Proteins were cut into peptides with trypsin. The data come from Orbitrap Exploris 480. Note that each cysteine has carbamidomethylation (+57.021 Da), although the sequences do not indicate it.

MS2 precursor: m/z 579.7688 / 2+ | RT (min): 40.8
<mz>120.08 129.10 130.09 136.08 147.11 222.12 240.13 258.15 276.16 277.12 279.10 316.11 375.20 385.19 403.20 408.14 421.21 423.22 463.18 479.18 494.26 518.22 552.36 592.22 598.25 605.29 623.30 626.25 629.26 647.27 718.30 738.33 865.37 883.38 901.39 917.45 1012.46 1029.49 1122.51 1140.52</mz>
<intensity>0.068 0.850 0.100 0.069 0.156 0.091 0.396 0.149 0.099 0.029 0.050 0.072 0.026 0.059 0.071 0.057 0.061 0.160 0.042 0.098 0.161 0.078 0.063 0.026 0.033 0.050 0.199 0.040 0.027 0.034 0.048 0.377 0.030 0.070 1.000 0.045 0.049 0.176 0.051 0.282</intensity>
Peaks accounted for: 147.11 y1, 276.16 y2, 423.22 y3, 494.26 y4, 623.30 y5, 738.33 y6, 901.39 y7, 1029.49 y8, 258.15 b2, 421.21 b3, 883.38 b7, 129.10 y1-H2O, 130.09 y1-NH3, 605.29 y5-H2O, 1012.46 y8-NH3, 240.13 b2-H2O, 403.20 b3-H2O, 518.22 b4-H2O, 647.27 b5-H2O, 718.30 b6-H2O, 865.37 b7-H2O, 277.12 internal-FE, 279.10 internal-YD, 316.11 internal-DEA, 408.14 internal-YDE, 463.18 internal-DEAF, 479.18 internal-YDEA, 120.08 immonium F, 136.08 immonium Y
Likeliest peptide: EKYDEAFEK (confidence 99%)
Theoretical neutral mass: 1157.5241 Da
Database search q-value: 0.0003
Observed mass: 1157.523 Da
Stretches of unproven order: none